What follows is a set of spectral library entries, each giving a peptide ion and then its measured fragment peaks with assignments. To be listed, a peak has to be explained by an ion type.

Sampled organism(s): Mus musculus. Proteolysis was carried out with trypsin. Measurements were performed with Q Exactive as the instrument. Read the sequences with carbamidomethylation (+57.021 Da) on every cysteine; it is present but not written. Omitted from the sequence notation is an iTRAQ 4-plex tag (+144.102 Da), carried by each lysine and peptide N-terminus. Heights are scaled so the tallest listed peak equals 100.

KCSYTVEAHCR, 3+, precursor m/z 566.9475
m/z 110.071 intensité 50 = immonium H,
m/z 133.043 intensité 18 = immonium C(cam),
m/z 136.076 intensité 20 = immonium Y,
m/z 145.108 intensité 82 = intact tag,
m/z 175.119 intensité 73 = y1,
m/z 236.608 intensité 12 = y3++,
m/z 318.123 intensité 14 = y2-NH3,
m/z 323.683 intensité 28 = b3-H2O++,
m/z 332.689 intensité 39 = b3++,
m/z 335.150 intensité 18 = y2,
m/z 405.213 intensité 20 = b4-H2O++,
m/z 414.220 intensité 37 = b4++,
m/z 455.182 intensité 14 = y3-NH3,
m/z 455.739 intensité 74 = b5-H2O++,
m/z 464.742 intensité 27 = b5++,
m/z 472.209 intensité 34 = y3,
m/z 543.245 intensité 64 = y4,
m/z 672.288 intensité 100 = y5,
m/z 771.355 intensité 48 = y6,
m/z 872.404 intensité 54 = y7,
m/z 910.470 intensité 23 = b5-H2O,
m/z 1035.468 intensité 13 = y8
Confidence: 0.99